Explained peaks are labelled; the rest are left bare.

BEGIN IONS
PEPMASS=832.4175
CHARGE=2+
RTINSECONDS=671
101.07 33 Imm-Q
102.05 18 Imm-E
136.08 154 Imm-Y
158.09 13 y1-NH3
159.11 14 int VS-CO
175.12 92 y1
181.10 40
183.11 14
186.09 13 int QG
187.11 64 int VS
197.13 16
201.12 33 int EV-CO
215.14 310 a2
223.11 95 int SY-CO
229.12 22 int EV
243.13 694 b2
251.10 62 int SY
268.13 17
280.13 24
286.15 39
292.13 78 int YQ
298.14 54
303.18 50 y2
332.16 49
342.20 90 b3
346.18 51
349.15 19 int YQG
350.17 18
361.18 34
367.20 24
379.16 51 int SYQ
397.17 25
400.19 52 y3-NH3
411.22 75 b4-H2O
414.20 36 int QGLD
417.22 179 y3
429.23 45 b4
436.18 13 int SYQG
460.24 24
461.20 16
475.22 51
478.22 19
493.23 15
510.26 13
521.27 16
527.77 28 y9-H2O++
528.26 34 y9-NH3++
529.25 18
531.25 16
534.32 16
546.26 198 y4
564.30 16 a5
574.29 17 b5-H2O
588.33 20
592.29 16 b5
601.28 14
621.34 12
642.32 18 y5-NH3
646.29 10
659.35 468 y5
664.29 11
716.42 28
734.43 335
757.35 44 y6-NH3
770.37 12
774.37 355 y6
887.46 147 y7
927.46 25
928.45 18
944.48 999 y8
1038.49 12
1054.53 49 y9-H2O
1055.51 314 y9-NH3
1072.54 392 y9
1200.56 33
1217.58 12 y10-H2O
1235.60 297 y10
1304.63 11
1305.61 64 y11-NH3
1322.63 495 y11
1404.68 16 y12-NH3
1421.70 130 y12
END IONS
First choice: LEVSYQGLDIENQR (firm)
Modifications: none
Error: -0.5 ppm
Share of listed intensity explained: 85%
Residues whose order the peaks leave open: L1-E2

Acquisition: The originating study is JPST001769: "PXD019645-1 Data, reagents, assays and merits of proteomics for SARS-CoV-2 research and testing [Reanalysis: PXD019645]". The peptides come from proteins digested with trypsin. Data acquired on Orbitrap Fusion Lumos.